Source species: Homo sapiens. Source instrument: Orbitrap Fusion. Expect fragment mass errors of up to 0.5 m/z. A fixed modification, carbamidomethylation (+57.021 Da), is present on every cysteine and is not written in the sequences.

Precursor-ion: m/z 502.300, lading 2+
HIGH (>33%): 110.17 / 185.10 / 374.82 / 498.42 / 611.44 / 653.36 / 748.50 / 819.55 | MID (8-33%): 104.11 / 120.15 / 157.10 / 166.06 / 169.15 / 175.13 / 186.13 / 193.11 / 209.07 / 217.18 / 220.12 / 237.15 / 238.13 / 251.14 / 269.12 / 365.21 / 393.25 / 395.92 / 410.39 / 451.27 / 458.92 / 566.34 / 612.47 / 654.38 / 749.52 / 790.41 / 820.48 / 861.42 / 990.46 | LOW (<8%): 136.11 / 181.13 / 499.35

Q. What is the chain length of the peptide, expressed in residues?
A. It contains 9 residues.

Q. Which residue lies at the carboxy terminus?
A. It is arginine (R).

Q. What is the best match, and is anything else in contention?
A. SPAHLSLIR[+10.0083] (confident, 99%)

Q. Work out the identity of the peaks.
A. 110.17 (imm H) | 157.10 (a2) | 185.10 (b2 or y1) | 365.21 (a4) | 374.82 (y6++) | 393.25 (b4) | 410.39 (y7++ or b8++) | 458.92 (y8++) | 498.42 (y4) | 499.35 (y4 isotope) | 611.44 (y5) | 612.47 (y5 isotope) | 748.50 (y6) | 749.52 (y6 isotope) | 819.55 (y7) | 820.48 (y7 isotope)

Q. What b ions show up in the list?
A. b4.

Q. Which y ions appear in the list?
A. y4, y5, y6, y7 and y8.

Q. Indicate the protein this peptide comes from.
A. Signal recognition particle subunit SRP72 (SRP72, O76094), residues 443 to 451.

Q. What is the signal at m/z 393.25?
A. Ion: b4. m/z: 393.25. Corresponds to the first 4 residues (SPAH), charge 1+.